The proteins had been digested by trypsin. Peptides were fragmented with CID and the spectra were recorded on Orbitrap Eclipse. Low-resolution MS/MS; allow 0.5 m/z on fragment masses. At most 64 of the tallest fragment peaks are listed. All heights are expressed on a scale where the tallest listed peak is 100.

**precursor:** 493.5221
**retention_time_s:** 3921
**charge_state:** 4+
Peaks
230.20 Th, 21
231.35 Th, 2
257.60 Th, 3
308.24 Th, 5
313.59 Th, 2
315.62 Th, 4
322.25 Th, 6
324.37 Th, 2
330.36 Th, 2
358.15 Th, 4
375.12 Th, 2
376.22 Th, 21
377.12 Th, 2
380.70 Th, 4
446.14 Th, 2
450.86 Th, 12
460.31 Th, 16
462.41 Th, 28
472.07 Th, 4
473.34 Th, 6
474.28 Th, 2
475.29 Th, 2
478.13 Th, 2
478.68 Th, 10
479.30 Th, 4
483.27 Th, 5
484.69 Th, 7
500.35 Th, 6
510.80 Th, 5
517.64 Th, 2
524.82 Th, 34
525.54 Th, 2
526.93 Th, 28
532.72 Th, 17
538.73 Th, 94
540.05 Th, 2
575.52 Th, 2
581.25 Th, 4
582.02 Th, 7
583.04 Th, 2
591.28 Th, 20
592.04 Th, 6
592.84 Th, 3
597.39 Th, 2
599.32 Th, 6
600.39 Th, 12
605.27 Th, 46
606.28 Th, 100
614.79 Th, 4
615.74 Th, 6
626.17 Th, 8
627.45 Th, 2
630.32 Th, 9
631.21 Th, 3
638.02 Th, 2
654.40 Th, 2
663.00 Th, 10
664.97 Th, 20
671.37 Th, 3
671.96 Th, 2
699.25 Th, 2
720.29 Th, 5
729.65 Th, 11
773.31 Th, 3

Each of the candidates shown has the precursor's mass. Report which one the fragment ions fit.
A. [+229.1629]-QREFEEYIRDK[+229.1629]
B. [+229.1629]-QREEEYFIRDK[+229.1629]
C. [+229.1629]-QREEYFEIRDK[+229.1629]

A
How many b and y ions match? 18 for A, 14 for B and 13 for C.

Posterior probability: 0.99
Identified fragments: y1 at 376.22; y1 isotope at 377.12; b5++ at 460.31; y5++ at 462.41; b6++ at 524.82; y6++ at 526.93; b10+++ or y10-H2O+++ at 532.72; y10+++ at 538.73; y7++ at 591.28; b7++ at 606.28; y3-NH3 at 630.32; y3-NH3 isotope at 631.21; b8++ at 663.00; y8++ at 664.97; y9++ at 729.65